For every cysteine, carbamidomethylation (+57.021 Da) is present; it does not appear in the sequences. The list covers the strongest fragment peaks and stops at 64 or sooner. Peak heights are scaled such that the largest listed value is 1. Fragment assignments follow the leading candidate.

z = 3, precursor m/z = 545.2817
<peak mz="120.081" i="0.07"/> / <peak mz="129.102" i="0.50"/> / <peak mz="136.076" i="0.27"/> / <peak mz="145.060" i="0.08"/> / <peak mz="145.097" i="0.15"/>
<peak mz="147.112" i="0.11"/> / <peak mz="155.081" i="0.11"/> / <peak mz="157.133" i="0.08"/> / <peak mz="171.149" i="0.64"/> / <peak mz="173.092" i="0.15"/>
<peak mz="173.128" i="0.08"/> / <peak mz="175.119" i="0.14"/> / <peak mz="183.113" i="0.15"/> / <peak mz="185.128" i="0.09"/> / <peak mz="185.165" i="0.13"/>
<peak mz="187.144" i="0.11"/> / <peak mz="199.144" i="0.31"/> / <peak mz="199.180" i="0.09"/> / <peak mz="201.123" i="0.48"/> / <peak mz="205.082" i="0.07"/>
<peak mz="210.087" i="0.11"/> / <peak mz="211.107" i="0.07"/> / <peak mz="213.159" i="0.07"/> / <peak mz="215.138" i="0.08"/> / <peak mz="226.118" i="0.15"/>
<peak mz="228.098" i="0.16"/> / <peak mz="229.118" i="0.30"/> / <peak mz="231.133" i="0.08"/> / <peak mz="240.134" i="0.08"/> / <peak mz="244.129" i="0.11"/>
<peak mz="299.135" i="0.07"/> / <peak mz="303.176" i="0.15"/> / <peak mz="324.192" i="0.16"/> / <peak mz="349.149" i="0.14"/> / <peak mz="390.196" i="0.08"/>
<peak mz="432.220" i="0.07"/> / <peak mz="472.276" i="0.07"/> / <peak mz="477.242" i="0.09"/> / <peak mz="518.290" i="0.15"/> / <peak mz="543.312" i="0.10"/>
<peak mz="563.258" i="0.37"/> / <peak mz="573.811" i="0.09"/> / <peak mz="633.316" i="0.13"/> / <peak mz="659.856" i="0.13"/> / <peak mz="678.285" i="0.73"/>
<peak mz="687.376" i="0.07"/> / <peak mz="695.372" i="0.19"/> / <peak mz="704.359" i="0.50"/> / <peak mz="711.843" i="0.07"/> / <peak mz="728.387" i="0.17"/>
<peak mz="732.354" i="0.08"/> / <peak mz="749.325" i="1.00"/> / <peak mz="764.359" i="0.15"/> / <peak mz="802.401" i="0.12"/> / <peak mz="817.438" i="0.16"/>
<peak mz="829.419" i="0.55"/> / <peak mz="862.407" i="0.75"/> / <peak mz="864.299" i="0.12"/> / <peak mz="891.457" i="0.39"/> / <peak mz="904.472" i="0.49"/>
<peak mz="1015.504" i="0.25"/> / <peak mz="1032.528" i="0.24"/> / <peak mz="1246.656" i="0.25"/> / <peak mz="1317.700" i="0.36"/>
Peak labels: {"y1 +K": 147.112, "y3 +NE": 390.196, "y4 +K": 518.290, "y5 +D": 633.316, "y6 +A": 704.359, "y7 +I": 817.438, "y8 +S": 904.472, "y9 +Q": 1032.528, "y11 +TI": 1246.656, "y12 +A": 1317.700, "b2 +GS": 145.060, "y1-H2O": 129.102, "y9-NH3": 1015.504, "b3-H2O": 228.098, "b4-H2O": 299.135, "internal-TAA-H2O": 226.118, "internal-TAA": 244.129}
Possible sequences:
  GSTAATIQSIADKNEK [strong]
Chemical formula: C67H116N20O27 | Calculated mass: 1632.8319 Da | Precursor mass error: -5.3 ppm

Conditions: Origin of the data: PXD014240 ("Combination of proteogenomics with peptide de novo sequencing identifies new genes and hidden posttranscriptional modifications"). Sample organism: Sordaria macrospora. The sample: strain: R19027 (wild type); genotype: wild type; genome: PRJNA391581; material: mycelium; time: 7 days; medium: BMM liquid medium; method: trypsin digestion, pH 8. Proteins were digested with trypsin.